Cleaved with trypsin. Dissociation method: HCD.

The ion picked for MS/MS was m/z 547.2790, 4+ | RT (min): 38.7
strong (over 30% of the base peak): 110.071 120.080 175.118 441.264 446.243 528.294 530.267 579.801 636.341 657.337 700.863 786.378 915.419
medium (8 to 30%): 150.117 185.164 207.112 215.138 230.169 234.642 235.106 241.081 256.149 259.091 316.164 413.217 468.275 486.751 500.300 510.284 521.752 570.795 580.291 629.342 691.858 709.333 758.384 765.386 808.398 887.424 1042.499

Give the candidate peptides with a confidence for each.
[+229.1629]-PNSEEEIVSFVEEHRR
Est. probability: 0.99

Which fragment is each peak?
175.118: y1; 468.275: y3; 234.642: y3++; 413.217: y6++; 486.751: y7++; 530.267: y8++; 579.801: y9++; 636.341: y10++; 700.863: y11++; 765.386: y12++; 441.264: b2; 528.294: b3; 657.337: b4; 786.378: b5; 915.419: b6; 580.291: y4-NH3; 709.333: y5-NH3; 808.398: y6-NH3; 1042.499: y8-NH3; 521.752: y8-NH3++; 570.795: y9-H2O++; 691.858: y11-H2O++; 510.284: b3-H2O; 500.300: a3; 629.342: a4; 758.384: a5; 887.424: a6; 207.112: int SF-CO; 235.106: int SF; 241.081: int EE-H2O; 259.091: int EE; 110.071: immonium H; 120.080: immonium F; 230.169: whole tag